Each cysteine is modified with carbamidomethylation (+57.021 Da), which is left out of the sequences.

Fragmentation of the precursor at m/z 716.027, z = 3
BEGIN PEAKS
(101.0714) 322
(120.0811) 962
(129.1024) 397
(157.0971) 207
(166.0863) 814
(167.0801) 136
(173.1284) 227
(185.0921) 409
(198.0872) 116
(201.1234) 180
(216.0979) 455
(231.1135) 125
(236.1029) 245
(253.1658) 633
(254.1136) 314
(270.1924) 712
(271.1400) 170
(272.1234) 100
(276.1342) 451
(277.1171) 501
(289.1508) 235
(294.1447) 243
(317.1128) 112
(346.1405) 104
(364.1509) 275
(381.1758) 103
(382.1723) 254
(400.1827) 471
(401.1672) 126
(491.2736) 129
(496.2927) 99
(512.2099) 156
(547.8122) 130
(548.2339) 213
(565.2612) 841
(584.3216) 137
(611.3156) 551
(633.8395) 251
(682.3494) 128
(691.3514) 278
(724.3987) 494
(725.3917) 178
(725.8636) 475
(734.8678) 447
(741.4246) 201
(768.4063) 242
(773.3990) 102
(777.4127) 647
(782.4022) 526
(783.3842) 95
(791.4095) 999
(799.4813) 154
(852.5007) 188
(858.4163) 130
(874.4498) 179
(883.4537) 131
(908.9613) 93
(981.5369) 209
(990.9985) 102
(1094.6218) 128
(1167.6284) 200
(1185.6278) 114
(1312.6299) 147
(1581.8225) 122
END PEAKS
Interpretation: LRPEDLKELGDDSLPSSQF (high)
Chemical formula: C93H148N24O34
Calculated monoisotopic mass: 2145.0590 Da
Share of listed intensity explained: 77%
Bonds covered: 14 of 18
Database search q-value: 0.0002
From protein: Ankyrin-2 (ANK2, Q01484)
Position in protein: 862-880
Protein's organism: Homo sapiens
Order not shown by the fragments: L1-R2, P3-E4, G10-D11, P15-S16
Labelled peaks:
166.09 y1
294.14 y2
381.18 y3
565.26 y5
270.19 b2
496.29 b4
611.32 b5
724.40 b6
852.50 b7
981.54 b8
491.27 b8++
1094.62 b9
547.81 b9++
633.84 b11++
691.35 b12++
734.87 b13++
1581.82 b14
791.41 b14++
883.45 b16++
991.00 b18++
276.13 y2-H2O
277.12 y2-NH3
364.15 y3-NH3
548.23 y5-NH3
253.17 b2-NH3
682.35 b12-H2O++
725.86 b13-H2O++
782.40 b14-H2O++
874.45 b16-H2O++
157.10 internal PS-CO
167.08 internal PS-H2O
173.13 internal SL-CO
185.09 internal PS
198.09 internal SQ-H2O
201.12 internal SL
216.10 internal SQ
254.11 internal PSS-H2O
272.12 internal PSS
400.18 internal PSSQ
401.17 internal LGDD
101.07 imm. Q
120.08 imm. F

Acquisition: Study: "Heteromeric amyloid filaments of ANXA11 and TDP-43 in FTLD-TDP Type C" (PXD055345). Sample origin: Homo sapiens. Sample details: material: prefrontal cortex, sarkosyl-insoluble filament extract; clinical group: FTLD-TDP type C; extract: sarkosyl-insoluble, chymotrypsin digest; fraction: 3. The enzyme used for digestion was chymotrypsin. The peptide ions were fragmented by HCD; the mass spectrometer was Q Exactive Plus.